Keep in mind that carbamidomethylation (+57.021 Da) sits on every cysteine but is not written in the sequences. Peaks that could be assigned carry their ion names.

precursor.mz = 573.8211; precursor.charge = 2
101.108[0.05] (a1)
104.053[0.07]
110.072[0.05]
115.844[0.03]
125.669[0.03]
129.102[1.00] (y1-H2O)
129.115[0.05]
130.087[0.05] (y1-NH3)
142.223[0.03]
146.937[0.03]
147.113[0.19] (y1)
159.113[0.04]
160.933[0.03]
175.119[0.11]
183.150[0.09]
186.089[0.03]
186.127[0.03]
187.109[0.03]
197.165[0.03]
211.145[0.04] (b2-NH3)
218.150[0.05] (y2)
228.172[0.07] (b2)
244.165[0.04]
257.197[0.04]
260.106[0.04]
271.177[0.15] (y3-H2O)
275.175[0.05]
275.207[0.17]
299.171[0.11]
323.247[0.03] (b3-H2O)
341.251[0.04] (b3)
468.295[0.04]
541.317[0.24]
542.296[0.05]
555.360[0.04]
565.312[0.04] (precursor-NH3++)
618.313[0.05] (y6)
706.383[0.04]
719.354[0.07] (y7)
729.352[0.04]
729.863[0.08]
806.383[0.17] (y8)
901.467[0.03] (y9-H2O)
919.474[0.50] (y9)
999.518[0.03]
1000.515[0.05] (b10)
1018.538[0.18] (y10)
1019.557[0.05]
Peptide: KVLSTAEEAAK
Confidence in the match: 0.99
Intensity explained: 61%
Bonds covered: 7 of 10
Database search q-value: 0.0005
Precursor neutral mass: 1145.628 Da
Residues whose order the peaks leave open: A6-A9

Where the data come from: Protease for the digest: trypsin. MS/MS on Orbitrap Exploris 480, fragmentation by HCD.